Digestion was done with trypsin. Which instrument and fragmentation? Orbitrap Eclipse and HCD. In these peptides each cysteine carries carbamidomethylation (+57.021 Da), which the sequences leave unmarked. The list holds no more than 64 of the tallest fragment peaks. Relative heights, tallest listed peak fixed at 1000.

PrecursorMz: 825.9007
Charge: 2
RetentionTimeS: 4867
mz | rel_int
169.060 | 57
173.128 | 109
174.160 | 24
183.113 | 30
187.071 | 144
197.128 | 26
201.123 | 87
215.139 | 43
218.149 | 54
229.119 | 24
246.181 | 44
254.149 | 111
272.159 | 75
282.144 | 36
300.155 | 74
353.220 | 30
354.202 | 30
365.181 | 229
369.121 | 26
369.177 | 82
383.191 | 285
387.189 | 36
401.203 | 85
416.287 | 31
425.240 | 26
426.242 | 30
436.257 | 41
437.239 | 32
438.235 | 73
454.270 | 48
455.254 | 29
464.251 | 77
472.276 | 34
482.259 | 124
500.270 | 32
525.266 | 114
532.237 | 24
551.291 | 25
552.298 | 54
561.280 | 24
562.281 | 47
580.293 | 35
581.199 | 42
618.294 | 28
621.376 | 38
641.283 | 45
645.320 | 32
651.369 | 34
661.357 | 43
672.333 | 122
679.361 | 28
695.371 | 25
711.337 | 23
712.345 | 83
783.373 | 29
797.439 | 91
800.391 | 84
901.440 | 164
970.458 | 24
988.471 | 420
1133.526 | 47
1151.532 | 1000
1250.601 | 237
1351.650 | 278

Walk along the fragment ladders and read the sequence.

The 2+ precursor ion, m/z 825.9007, has neutral mass 1649.787 Da.

y ladder from the C-terminus, baseline water + proton = 19.018:
y2 218.149: +199.131 = a gap (could be A + K, in either order)
y4 438.235: +220.086 = a gap (could be G + Y, in either order)
y5 525.266: +87.031 = S
y6 672.333: +147.067 = F
y7 800.391: +128.058 = Q
y8 901.440: +101.049 = T
y9 988.471: +87.031 = S
y10 1151.532: +163.061 = Y
y11 1250.601: +99.069 = V
y12 1351.650: +101.049 = T
Delta mass, final y ion to intact peptide (MH+): 299.14 = a gap (could be L/I + W, in either order)

From the N-terminus, the b series, with one proton (1.007) as its origin:
b? 187.071: +186.064 = a gap (could be W, or A + D, or E + G, in either order)
b? 300.155: +113.084 = L/I
b? 401.203: +101.048 = T
b? 500.270: +99.067 = V

Combined: {186.064}LTVYSTQFS{220.086}{199.131}. These steps give only the mass of each gap. L = Leu or Ile.

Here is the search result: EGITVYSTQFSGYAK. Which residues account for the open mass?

EG weighs 186.064, for the gap of 186.064.
GY weighs 220.085, for the gap of 220.086.
AK weighs 199.132, for the gap of 199.131.
Total: 1649.794 Da calculated, 1649.787 Da from the precursor.

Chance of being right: 99%
Annotation:
1151.532 y(10)
988.471 y(9)
383.191 b(4)-H2O
1351.650 y(12)
1250.601 y(11)
901.440 y(8)
187.071 b(2)
482.259 b(5)-H2O
672.333 y(6)
525.266 y(5)
201.123 y(2)-NH3
401.203 b(4)
800.391 y(7)
272.159 a(3)
300.155 b(3)
438.235 y(4)
169.060 b(2)-H2O
218.149 y(2)
1133.526 y(10)-H2O
215.139 internal-IT
282.144 b(3)-H2O
472.276 a(5)
500.270 b(5)
645.320 b(6)-H2O
783.373 y(7)-NH3
197.128 internal-IT-H2O
970.458 y(9)-H2O